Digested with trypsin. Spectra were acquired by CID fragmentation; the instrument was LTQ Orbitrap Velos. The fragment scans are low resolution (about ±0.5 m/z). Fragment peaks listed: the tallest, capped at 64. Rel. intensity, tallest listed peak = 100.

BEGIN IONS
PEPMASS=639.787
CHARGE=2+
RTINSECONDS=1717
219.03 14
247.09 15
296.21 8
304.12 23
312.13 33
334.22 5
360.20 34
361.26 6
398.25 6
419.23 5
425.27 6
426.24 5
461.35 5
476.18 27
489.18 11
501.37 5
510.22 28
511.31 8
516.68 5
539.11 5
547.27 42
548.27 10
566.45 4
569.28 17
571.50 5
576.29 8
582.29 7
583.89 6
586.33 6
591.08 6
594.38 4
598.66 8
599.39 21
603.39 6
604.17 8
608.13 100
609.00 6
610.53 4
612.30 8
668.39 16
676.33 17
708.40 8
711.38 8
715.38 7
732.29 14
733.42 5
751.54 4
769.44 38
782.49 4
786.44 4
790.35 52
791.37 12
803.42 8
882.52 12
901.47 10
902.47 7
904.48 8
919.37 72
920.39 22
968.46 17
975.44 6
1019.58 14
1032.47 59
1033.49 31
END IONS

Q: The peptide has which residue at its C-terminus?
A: R = arginine.

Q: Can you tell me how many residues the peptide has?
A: Length: 11 residues.

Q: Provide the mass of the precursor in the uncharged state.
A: Applying (m/z − 1.00728) × 2 yields 1277.559 Da.

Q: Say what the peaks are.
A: [(304.12, "y2 +ER"), (419.23, "y3 +D"), (476.18, "y4 +G"), (547.27, "y5 +A"), (676.33, "y6 +E"), (790.35, "y7 +N"), (919.37, "y8 +E"), (1032.47, "y9 +I"), (516.68, "y9^2"), (566.45, "y10^2 +V"), (247.09, "b2 +M(ox)V"), (360.20, "b3 +I"), (489.18, "b4 +E"), (603.39, "b5 +N"), (732.29, "b6 +E"), (803.42, "b7 +A"), (975.44, "b9 +GD"), (586.33, "b5-NH3"), (715.38, "b6-NH3"), (786.44, "b7-NH3"), (219.03, "a2"), (461.35, "a4"), (361.26, "b3+i"), (548.27, "y5+i"), (733.42, "b6+i"), (791.37, "y7+i"), (920.39, "y8+i"), (1033.49, "y9+i")]

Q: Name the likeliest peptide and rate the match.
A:
1. M(ox)VIENEAGDER, probability 99%